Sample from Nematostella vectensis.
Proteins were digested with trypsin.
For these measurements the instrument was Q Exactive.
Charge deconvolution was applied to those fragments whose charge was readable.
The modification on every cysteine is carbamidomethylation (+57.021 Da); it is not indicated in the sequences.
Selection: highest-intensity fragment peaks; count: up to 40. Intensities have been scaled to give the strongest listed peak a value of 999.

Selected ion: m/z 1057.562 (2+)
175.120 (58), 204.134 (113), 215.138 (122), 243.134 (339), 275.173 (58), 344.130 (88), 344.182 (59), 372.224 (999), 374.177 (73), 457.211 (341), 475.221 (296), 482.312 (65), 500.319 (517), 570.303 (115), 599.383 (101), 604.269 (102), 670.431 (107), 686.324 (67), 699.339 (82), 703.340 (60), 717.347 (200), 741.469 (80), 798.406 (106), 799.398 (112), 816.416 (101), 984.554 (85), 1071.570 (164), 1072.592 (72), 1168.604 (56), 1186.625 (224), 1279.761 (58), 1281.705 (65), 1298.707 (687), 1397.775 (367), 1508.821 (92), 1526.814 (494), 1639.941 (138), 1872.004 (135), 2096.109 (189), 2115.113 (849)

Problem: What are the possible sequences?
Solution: IEMTIEVLNSNEAAVKPAGK - very strong, 99%

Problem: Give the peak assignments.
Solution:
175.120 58 ?
204.134 113 y_2
215.138 122 a_2
243.134 339 b_2
275.173 58 y_3
344.130 88 ?
344.182 59 int TIE
372.224 999 y_4
374.177 73 b_3
457.211 341 b_4-H2O
475.221 296 b_4
482.312 65 ?
500.319 517 y_5
570.303 115 ?
599.383 101 y_6
604.269 102 ?
670.431 107 y_7
686.324 67 ?
699.339 82 b_6-H2O
703.340 60 ?
717.347 200 b_6
741.469 80 y_8
798.406 106 b_7-H2O
799.398 112 ?
816.416 101 b_7
984.554 85 y_10
1071.570 164 y_11
1072.592 72 ?
1168.604 56 y_12-NH3
1186.625 224 ?
1279.761 58 ?
1281.705 65 ?
1298.707 687 y_13
1397.775 367 y_14
1508.821 92 y_15-H2O
1526.814 494 y_15
1639.941 138 ?
1872.004 135 y_18
2096.109 189 ?
2115.113 849 ?